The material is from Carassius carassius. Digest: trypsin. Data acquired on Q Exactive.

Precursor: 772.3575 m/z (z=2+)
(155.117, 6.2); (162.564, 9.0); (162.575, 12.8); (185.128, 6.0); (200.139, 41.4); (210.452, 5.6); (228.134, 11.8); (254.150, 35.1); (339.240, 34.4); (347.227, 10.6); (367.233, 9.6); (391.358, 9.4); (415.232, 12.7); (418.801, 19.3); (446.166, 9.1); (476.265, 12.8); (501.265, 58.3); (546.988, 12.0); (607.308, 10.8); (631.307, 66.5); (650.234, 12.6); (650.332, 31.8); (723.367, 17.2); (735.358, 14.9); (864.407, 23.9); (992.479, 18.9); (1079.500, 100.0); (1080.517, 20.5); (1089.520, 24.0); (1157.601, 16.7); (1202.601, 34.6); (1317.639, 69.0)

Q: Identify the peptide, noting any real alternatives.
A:
1. ALS(ph)LSQEQMETVK	secure

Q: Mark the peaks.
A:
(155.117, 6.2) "n/a"; (162.564, 9.0) "n/a"; (162.575, 12.8) "n/a"; (185.128, 6.0) "b_2"; (200.139, 41.4) "n/a"; (210.452, 5.6) "n/a"; (228.134, 11.8) "n/a"; (254.150, 35.1) "b_3-H3PO4"; (339.240, 34.4) "n/a"; (347.227, 10.6) "y_3"; (367.233, 9.6) "b_4-H3PO4"; (391.358, 9.4) "n/a"; (415.232, 12.7) "n/a"; (418.801, 19.3) "n/a"; (446.166, 9.1) "n/a"; (476.265, 12.8) "y_4"; (501.265, 58.3) "n/a"; (546.988, 12.0) "n/a"; (607.308, 10.8) "y_5"; (631.307, 66.5) "y_11-H3PO4²⁺"; (650.234, 12.6) "n/a"; (650.332, 31.8) "n/a"; (723.367, 17.2) "precursor-H3PO4²⁺"; (735.358, 14.9) "y_6"; (864.407, 23.9) "y_7"; (992.479, 18.9) "y_8"; (1079.500, 100.0) "y_9"; (1080.517, 20.5) "n/a"; (1089.520, 24.0) "n/a"; (1157.601, 16.7) "n/a"; (1202.601, 34.6) "n/a"; (1317.639, 69.0) "n/a"

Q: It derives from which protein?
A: Nuclear receptor-binding protein 2 (nrbp2a, A0A6P6JQ97, Carassius auratus), residues 393 to 405 (other genes whose proteins hold it: 1).

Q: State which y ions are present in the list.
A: y3, y4, y5, y6, y7, y8 and y9.